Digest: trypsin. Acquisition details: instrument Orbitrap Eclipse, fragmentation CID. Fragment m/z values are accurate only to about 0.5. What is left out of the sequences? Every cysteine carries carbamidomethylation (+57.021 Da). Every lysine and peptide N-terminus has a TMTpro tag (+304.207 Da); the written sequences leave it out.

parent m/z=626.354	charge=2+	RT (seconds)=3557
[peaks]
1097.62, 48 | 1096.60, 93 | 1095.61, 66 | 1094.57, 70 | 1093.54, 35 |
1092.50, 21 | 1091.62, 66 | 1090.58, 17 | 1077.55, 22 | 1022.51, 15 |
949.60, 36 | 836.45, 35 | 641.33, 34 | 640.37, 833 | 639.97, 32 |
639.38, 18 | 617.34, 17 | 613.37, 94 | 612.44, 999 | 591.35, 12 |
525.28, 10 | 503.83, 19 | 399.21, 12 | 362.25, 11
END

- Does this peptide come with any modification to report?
  No.

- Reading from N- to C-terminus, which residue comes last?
  R, that is, arginine.

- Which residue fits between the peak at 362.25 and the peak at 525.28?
  That is a gap of 163.03, so it matches tyrosine (Y) (residue mass 163.06).

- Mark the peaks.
  612.44  y6
362.25  b1
525.28  b2
640.37  b3
836.45  b5
949.60  b6
1077.55  b8
613.37  y6 iso1
641.33  b3 iso1

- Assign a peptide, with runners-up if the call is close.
  1. GYDPVLGAR - 99%

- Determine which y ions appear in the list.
  y6.

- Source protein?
  ATP-dependent Clp protease ATP-binding subunit (J4032_02715, A0ABY3WDC2), residues 761 to 769 (shared; other genes: 1).

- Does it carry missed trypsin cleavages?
  Missed sites: 0.

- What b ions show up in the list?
  b1, b2, b3, b5, b6 and b8.